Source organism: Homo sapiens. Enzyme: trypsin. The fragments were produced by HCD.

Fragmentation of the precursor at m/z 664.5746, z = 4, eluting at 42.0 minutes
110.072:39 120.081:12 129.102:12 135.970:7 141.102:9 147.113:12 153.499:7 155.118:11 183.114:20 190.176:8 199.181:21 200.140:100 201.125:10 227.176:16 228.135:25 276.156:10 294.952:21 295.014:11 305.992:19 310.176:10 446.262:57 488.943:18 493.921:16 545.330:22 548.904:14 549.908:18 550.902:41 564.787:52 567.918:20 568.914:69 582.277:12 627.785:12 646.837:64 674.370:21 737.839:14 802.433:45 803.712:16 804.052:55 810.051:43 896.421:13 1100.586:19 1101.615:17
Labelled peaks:
147.113 → y1+
276.156 → y2+
446.262 → y4+
545.330 → y5+
674.370 → y6+
802.433 → y7+
228.135 → b2+
129.102 → y1-H2O+
200.140 → a2+
110.072 → immonium H
Rank 1: NLEEGHSSTVAAHYNELQEVGLEK isolated at M+1
Confidence: 0.90
Mods: none
Elemental formula: C113H176N32O42
Explained intensity: 33%
Cleavages seen: 7 of 23
From protein: mRNA cap guanine-N(7) methyltransferase (RNMT, O43148)
Order not fixed by the main ion series: N1-L2, E3-L17, G21-L22